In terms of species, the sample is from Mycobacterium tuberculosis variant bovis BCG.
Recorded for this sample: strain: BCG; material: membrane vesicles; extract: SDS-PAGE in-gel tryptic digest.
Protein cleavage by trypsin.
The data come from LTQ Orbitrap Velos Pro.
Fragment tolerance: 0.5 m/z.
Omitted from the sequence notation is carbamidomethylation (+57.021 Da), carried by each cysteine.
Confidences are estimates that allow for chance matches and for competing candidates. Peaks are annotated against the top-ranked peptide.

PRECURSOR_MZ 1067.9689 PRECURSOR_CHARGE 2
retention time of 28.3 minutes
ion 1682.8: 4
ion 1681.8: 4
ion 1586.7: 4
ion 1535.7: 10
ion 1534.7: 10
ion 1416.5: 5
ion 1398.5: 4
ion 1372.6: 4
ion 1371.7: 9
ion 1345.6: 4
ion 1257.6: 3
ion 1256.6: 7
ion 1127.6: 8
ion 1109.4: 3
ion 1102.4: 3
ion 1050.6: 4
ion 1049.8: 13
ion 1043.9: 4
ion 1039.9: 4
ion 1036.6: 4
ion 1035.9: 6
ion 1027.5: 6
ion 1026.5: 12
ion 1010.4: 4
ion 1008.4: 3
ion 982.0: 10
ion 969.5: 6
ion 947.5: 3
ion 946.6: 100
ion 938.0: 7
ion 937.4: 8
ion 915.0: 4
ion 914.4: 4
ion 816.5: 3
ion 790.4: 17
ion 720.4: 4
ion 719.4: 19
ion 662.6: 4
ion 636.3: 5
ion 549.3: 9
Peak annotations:
y5	549.3
y7	719.4
y7 13C	720.4
y8	790.4
y17-H2O 2+	937.4
y17 2+	946.6
y18 2+	982.0
b12	1345.6
b13-H2O	1398.5
b13	1416.5
b15	1586.7
y15	1681.8
y15 13C	1682.8
Peptide: DGAPLM[Dioxidation]YDETGYAGLSDTAR (confidence 35%)
Precursor neutral mass: 2133.923 Da